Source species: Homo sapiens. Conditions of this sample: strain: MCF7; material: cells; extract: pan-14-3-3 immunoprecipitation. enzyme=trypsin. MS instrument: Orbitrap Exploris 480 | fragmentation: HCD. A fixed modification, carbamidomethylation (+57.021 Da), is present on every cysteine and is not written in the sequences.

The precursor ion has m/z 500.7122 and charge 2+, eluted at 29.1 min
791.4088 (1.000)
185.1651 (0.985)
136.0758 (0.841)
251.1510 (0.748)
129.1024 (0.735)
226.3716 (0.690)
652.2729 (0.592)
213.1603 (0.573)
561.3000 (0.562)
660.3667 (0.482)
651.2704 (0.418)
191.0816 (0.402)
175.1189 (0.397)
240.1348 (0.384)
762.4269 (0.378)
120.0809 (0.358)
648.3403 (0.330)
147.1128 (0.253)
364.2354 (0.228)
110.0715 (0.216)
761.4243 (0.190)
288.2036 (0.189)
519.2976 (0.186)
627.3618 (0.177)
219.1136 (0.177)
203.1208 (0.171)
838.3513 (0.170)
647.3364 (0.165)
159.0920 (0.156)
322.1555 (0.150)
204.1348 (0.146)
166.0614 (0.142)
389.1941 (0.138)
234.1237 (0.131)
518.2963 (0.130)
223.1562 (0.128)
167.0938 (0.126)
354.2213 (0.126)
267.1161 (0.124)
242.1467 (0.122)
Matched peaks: 175.12 y1 +R | 651.27 y5 | 322.16 a2 | 136.08 immonium Y | 159.09 immonium W
Peptide candidates:
  YWGCMQR (confidence 90%)
Chemical formula: C43H61N13O11S2; Error: +4.3 ppm; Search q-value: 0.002; Measured neutral mass: 999.410 Da; Residues whose order the peaks leave open: Y1-W2, G3-Q6